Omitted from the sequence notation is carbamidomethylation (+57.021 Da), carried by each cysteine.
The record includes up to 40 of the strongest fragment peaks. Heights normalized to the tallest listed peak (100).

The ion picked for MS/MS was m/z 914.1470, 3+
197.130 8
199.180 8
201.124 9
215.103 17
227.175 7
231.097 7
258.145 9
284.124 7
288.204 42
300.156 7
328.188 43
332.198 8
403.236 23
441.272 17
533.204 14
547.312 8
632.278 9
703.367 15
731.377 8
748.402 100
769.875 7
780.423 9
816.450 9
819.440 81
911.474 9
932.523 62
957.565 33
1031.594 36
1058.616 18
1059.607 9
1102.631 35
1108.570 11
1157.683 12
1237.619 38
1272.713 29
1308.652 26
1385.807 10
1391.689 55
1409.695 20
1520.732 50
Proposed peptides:
1. LAFALADKDYEATEVAVLAPFTDLR selected as M+1: 90%
PTMs: none
Elemental formula: C126H195N29O39
Calculated monoisotopic mass: 2738.4167 Da
Residues the ladder does not order: L1-F3, L5-Y10, P20-D23, L24-R25
Ions assigned: int TE 231.097; y2 288.204; int LAD 300.156; b3 332.198; b4 403.236; y6-NH3 731.377; y6 748.402; b14++ 769.875; y7 819.440; y8 932.523; y9 1031.594; y10 1102.631; b10 1108.570; b11 1237.619; b12 1308.652; b13-H2O 1391.689; b13 1409.695; b14-H2O 1520.732

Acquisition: The sample was obtained from Streptomyces rimosus subsp. rimosus. The sample: material: cells. Proteolysis was carried out with trypsin. The data come from Q Exactive HF. Peaks come from MaxQuant's processed lists, in which most multiply charged fragments are given as 1+.